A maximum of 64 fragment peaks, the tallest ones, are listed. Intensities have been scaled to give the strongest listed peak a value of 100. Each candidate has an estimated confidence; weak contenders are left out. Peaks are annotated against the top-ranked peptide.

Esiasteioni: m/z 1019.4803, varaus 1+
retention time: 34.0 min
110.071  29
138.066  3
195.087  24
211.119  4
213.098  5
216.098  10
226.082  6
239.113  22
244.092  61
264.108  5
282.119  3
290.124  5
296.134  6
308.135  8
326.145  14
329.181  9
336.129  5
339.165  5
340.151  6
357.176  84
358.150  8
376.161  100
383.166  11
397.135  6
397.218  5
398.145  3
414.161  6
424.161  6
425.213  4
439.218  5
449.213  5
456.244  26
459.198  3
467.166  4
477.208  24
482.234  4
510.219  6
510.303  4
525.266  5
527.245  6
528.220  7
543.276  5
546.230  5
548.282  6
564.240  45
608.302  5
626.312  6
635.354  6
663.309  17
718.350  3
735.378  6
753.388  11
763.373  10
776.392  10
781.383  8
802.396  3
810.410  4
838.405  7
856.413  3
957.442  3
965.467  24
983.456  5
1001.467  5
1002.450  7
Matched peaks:
- imm(H), 110.071
- internal HG, 195.087
- internal TH-CO, 211.119
- a2, 216.098
- internal TH, 239.113
- b2, 244.092
- internal THG, 296.134
- internal STH-H2O, 308.135
- internal STH, 326.145
- a3, 329.181
- b3, 357.176
- y3-H2O, 358.150
- y3, 376.161
- internal STHG, 383.166
- internal VSTH, 425.213
- b4-NH3, 439.218
- b4, 456.244
- y4-H2O, 459.198
- y4, 477.208
- b5-H2O, 525.266
- b5, 543.276
- y5-H2O, 546.230
- y5, 564.240
- b6-H2O, 626.312
- y6, 663.309
- a7, 753.388
- b7-H2O, 763.373
- y7, 776.392
- b7, 781.383
- a8, 810.410
- b8, 838.405
- prec-H2O, 1001.467
- prec-NH3, 1002.450
Leading candidate: NELVSTHGY, very high
PTMs: none
Chemical formula: C44H66N12O16
Theoretical neutral mass: 1018.4720 Da
Intensity explained: 78%
Bonds covered: 7 of 8
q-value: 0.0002
Taxon: Homo sapiens
Measured neutral mass: 1018.473 Da
Residues whose order the peaks leave open: N1-E2

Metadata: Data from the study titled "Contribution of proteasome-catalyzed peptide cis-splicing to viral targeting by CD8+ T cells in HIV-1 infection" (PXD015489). organism=Homo sapiens. Experimental condition: strain: C8166; material: T cell line cells; treatment: uninfected; extract: HLA class I-bound peptides (W6/32 immunoprecipitation). Note that the peptides were measured with no protease digestion. Instrument for these spectra: Orbitrap Fusion Lumos.